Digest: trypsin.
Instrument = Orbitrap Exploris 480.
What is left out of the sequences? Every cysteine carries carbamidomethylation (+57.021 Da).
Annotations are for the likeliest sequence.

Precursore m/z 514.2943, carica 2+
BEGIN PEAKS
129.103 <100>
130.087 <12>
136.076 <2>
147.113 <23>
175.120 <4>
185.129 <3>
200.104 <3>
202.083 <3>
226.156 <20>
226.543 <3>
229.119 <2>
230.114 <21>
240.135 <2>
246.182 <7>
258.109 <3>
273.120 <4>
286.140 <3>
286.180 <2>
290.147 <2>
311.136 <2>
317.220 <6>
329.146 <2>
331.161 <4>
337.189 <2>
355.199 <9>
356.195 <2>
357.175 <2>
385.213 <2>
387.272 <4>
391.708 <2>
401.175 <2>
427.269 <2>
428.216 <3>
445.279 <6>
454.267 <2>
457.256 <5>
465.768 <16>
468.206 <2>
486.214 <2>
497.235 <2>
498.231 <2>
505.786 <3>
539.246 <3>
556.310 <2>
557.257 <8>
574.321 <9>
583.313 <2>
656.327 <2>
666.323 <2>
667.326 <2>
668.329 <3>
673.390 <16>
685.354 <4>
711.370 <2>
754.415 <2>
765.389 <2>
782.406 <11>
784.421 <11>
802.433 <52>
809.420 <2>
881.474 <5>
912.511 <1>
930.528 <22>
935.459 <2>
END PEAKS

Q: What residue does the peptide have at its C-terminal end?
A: K (lysine).

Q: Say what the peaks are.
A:
- y(1) +K, 147.113
- y(2) +V, 246.182
- y(3) +A, 317.220
- y(4) +Q, 445.279
- y(5) +E, 574.321
- y(6) +V, 673.390
- y(7) +E, 802.433
- y(8) +K, 930.528
- y(8)^2, 465.768
- b(2) +PK, 226.156
- b(3) +E, 355.199
- b(4) +V, 454.267
- b(5) +E, 583.313
- b(6) +Q, 711.370
- b(7) +A, 782.406
- b(7)^2, 391.708
- b(8) +V, 881.474
- y(1)-H2O, 129.103
- y(1)-NH3, 130.087
- y(4)-H2O, 427.269
- y(5)-H2O, 556.310
- y(7)-H2O, 784.421
- y(8)-H2O, 912.511
- y(8)-NH3^2, 457.256
- b(3)-H2O, 337.189
- a(7), 754.415
- precursor-NH3^2, 505.786
- internal-QA, 200.104
- internal-EV, 229.119
- internal-EQ-CO, 230.114
- internal-EQ, 258.109
- internal-EQA-H2O, 311.136
- internal-EQA, 329.146
- internal-VEQ, 357.175
- internal-VEQA, 428.216

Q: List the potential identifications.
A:
1) PKEVEQAVK, near certain

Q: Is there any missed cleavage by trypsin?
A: 1, located after K2.

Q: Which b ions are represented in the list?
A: b2, b3, b4, b5, b6, b7 and b8.